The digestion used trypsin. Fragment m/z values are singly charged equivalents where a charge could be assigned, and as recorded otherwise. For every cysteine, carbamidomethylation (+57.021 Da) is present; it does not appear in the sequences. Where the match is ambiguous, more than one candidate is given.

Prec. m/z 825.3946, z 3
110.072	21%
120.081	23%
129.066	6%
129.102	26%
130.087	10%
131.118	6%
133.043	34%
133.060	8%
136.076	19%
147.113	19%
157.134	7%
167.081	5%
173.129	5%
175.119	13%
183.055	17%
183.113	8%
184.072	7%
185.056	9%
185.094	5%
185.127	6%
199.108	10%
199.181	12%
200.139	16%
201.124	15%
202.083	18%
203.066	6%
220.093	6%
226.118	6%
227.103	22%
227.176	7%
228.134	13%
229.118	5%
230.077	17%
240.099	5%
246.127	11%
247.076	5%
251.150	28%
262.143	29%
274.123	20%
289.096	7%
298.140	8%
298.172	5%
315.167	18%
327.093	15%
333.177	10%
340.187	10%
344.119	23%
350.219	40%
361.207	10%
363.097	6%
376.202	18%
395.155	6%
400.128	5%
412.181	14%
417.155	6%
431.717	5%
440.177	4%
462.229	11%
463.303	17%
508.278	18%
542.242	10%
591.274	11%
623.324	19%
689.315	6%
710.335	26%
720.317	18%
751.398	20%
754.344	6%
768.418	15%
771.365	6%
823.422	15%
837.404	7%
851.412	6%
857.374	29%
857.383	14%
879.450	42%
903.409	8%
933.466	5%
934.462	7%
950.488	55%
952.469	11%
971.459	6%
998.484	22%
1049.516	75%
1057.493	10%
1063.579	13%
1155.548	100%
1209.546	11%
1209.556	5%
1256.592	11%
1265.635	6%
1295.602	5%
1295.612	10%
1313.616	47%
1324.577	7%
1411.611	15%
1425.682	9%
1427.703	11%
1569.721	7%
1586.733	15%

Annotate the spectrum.
  147.11 y1
  262.14 y2
  361.21 y3
  508.28 y4
  710.34 y6
  823.42 y7
  952.47 y8
  1049.52 y9
  1209.55 y10
  1324.58 y11
  1411.61 y12
  251.15 b2
  350.22 b3
  463.30 b4
  751.40 b6
  376.20 b6++
  879.45 b7
  950.49 b8
  1063.58 b9
  1265.64 b11
  1425.68 b12
  1057.49 b18++
  129.10 y1-H2O
  130.09 y1-NH3
  246.13 y4-NH3++
  934.46 y8-H2O
  754.34 y13-NH3++
  431.72 b7-NH3++
  933.47 b8-NH3
  1155.55 b20-H2O++
  157.13 internal AL-CO
  173.13 internal LS-CO
  183.11 internal LS-H2O
  185.06 internal SD-H2O
  185.13 internal AL
  199.11 internal PE-CO
  201.12 internal LS
  203.07 internal SD
  227.10 internal PE
  274.12 internal IC
  289.10 internal CQ
  340.19 internal PEL
  363.10 internal SDC
  417.16 internal CQQ
  689.32 internal PELSDF
  110.07 immonium H
  120.08 immonium F
  133.04 immonium C(cam)

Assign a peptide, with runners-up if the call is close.
- LHVICQQALSDCPELSDFVDK (99%)